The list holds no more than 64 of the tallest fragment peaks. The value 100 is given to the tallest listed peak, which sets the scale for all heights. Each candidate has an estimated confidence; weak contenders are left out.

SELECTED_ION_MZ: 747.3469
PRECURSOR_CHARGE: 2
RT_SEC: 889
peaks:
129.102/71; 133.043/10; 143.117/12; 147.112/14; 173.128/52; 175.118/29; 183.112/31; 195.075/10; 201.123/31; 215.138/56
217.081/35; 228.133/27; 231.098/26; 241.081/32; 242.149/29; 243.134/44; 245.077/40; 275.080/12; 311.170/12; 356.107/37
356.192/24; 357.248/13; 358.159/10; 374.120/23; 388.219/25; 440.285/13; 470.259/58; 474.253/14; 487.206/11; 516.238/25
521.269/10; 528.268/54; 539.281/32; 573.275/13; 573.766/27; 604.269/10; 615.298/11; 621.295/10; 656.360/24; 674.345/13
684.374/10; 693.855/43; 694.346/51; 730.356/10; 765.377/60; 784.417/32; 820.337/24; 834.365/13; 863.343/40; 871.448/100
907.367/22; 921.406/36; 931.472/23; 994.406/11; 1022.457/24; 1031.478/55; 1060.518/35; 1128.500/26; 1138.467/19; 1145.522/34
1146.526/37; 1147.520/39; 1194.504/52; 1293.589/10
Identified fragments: 147.112 [y1 +K], 388.219 [y4 +GPS], 674.345 [y7 +TGQ], 834.365 [y8 +C[+57.0215]], 1022.457 [y10 +TS], 1194.504 [y12 +GD], 1293.589 [y13 +V], 201.123 [b2 +VT], 921.406 [b9], 129.102 [y1-H2O], 183.112 [b2-H2O], 173.128 [a2], 133.043 [immonium C(cam)]
Best candidate: VTVGDTSC[+57.0215]TGQGPSK
How sure: 0.99
Mods: carbamidomethylation on C8
Chemical formula: C59H100N18O25S
Monoisotopic mass: 1492.6828 Da
Share of listed intensity explained: 21%
Bonds covered: 8 of 14
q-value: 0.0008
Species: Homo sapiens
Observed mass: 1492.679 Da
Order not shown by the fragments: V1-T2, G4-D5, T6-S7, G10-Q11, G12-S14

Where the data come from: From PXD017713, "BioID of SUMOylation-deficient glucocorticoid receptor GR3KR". Species sampled: Homo sapiens. Recorded for this sample: strain: Flp-In 293 T-REx; material: cells; genotype: BirA*-GR3KR SUMOylation-deficient glucocorticoid receptor (K277,293,703R), tetracycline-inducible; treatment: dexamethasone; time: 6 h; extract: Strep-Tactin biotin pull-down. Proteolysis was carried out with trypsin. These are HCD spectra acquired on LTQ Orbitrap Elite.